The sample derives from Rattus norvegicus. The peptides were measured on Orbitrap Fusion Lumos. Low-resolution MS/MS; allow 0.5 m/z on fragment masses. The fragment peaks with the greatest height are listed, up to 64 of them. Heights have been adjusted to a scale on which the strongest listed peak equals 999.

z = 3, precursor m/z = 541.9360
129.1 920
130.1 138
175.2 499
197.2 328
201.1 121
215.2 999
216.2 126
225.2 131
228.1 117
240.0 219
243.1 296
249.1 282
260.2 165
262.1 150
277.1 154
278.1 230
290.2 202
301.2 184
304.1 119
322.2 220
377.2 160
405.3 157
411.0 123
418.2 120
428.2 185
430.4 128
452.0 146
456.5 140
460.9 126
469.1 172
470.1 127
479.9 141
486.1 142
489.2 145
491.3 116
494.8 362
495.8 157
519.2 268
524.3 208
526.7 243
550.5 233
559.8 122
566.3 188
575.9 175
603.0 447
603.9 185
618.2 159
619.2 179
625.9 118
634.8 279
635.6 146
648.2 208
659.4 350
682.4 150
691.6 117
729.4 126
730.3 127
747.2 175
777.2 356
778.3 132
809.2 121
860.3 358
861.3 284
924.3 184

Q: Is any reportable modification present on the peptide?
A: Affirmative: oxidation on M7.

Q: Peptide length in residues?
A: A total of 13 residues.

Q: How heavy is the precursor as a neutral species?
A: With 1.00728 as the proton mass, (m/z − 1.00728) × 3 = 1622.786 Da.

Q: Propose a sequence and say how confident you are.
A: ELISEKM(ox)EETKDR
ID confidence: 99%

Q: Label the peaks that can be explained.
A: 175.2 -> y1, 290.2 -> y2, 418.2 -> y3, 519.2 -> y4, 648.2 -> y5, 777.2 -> y6, 924.3 -> y7, 526.7 -> y8²⁺, 634.8 -> y10²⁺, 691.6 -> y11²⁺, 243.1 -> b2, 225.2 -> b2-H2O, 215.2 -> a2, 778.3 -> y6 iso1

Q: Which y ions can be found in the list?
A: y1, y2, y3, y4, y5, y6, y7, y8, y10 and y11.

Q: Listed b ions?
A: b2.